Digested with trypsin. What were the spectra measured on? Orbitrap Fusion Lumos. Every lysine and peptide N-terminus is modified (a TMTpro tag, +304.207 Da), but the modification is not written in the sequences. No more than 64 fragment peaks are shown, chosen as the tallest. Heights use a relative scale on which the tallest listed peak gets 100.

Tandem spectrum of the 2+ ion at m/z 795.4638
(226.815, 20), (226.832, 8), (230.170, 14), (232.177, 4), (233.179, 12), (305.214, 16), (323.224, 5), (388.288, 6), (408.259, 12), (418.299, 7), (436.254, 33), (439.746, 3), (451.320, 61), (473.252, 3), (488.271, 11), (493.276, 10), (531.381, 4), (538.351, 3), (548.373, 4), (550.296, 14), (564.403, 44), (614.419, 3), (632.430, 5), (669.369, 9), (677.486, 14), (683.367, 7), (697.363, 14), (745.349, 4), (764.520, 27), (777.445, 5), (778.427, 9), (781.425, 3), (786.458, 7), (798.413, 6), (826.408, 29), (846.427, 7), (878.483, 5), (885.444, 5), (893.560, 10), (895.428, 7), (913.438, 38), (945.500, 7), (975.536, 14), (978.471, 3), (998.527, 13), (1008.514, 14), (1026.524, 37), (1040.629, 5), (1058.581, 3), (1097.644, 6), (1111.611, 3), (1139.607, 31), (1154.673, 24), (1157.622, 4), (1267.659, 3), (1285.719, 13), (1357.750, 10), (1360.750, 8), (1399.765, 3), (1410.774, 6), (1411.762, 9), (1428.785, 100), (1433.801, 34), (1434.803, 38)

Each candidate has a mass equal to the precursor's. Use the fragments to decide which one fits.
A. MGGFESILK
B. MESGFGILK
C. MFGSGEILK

Candidate A.

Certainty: firm, 99%
Peak annotations: 305.214 [tag ion]; 408.259 [a1]; 436.254 [b1]; 451.320 [y1]; 493.276 [b2]; 550.296 [b3]; 564.403 [y2]; 669.369 [a4]; 677.486 [y3]; 697.363 [b4]; 764.520 [y4]; 786.458 [precursor-H2O 2+]; 798.413 [a5]; 826.408 [b5]; 885.444 [a6]; 893.560 [y5]; 895.428 [b6-H2O]; 913.438 [b6]; 998.527 [a7]; 1008.514 [b7-H2O]; 1026.524 [b7]; 1040.629 [y6]; 1097.644 [y7]; 1111.611 [a8]; 1139.607 [b8]; 1154.673 [y8]